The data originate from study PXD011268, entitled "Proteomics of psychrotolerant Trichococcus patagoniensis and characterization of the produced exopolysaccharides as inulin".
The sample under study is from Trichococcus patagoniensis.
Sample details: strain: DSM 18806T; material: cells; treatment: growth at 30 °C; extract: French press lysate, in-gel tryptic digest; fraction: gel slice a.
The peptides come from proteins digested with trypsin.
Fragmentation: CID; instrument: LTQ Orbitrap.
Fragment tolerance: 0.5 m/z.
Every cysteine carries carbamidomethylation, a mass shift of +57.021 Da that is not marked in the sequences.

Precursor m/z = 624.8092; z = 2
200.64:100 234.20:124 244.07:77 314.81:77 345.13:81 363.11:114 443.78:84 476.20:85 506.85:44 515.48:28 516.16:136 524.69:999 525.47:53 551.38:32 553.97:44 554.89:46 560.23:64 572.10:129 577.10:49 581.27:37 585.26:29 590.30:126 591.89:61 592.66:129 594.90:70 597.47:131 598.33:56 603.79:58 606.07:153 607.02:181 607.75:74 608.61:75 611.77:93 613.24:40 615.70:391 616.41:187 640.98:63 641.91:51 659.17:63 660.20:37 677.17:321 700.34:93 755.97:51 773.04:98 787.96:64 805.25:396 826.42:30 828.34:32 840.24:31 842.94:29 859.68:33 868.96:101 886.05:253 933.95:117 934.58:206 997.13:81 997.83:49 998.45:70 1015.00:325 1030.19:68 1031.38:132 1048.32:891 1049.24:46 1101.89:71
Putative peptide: SINEQSNLESK, probability 0.99
Modifications: none
Chemical formula: C50H85N15O22
Theoretical neutral mass: 1247.5994 Da
Precursor mass error: +3.6 ppm
Protein: PTS system sucrose-specific EIIBCA component (C8U37_11824, A0A2T5IEF2)
Position in protein: 75-85
Species: Trichococcus patagoniensis
Observed mass: 1247.604 Da
Marked peaks: y9++ at 524.69, y9 at 1048.32, y7 at 805.25, prec-H2O++ at 615.70, y6 at 677.17, b8 at 886.05, y9-NH3 at 1031.38, b5 at 572.10, y5 at 590.30, y2 at 234.20, y3 at 363.11, b7 at 773.04, y4 at 476.20, y3-H2O at 345.13, b3 at 314.81, y9-H2O at 1030.19, y9 M+1 at 1049.24, b5-H2O at 553.97, y10++ at 581.27